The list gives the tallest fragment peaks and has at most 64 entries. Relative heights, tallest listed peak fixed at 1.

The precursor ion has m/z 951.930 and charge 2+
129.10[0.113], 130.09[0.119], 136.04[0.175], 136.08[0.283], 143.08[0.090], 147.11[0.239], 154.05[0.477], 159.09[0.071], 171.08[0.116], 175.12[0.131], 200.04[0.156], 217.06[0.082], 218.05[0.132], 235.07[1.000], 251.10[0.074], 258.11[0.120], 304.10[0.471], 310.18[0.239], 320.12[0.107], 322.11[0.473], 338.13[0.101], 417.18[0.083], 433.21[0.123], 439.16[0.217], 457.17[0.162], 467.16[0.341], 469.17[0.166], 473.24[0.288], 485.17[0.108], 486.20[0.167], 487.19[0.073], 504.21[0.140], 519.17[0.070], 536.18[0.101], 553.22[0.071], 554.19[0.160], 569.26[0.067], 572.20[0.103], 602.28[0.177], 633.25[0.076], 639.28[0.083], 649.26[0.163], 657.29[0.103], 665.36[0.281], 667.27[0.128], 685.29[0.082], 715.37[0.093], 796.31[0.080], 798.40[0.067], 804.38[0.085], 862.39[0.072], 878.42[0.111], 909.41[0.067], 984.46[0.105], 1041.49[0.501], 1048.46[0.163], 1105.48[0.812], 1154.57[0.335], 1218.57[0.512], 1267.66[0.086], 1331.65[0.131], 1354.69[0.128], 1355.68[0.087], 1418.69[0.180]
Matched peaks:
129.10 y1-H2O
130.09 y1-NH3
136.08 imm Y
147.11 y1
171.08 b2-CH4SO
217.06 b2-H2O
235.07 b2
251.10 internal-SY
258.11 b3-CH4SO
304.10 b3-H2O
310.18 y2
320.12 internal-SYS-H2O
322.11 b3
338.13 internal-SYS
457.17 a4
467.16 b4-H2O
473.24 y3
485.17 b4
554.19 b5-H2O
569.26 internal-LEYY
572.20 b5
602.28 y4
657.29 a6
667.27 b6-H2O
685.29 b6
715.37 y5
984.46 y8-CH4SO
1041.49 y9-CH4SO
1048.46 y8
1105.48 y9
1154.57 y10-CH4SO
1218.57 y10
1331.65 y11
1354.69 y12-CH4SO
1418.69 y12
Ranking: {"SM(ox)SYSIIGGEM(ox)LEYYK": 0.99}
Modified residues: oxidation on M2 and oxidation on M11
Explained intensity: 69%
Bond coverage: 12 of 15
Order not shown by the fragments: S1-M2, G9-M11

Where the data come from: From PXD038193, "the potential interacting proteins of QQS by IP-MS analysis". The sample derives from Arabidopsis thaliana. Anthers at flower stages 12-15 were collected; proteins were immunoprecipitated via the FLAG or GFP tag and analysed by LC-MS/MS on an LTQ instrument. The sample: material: anthers; time: flower stage 12-15; genotype: QQS overexpression (35S:QQS-Flag); extract: anti-FLAG immunoprecipitation. Cleaved with trypsin. These are HCD spectra acquired on LTQ.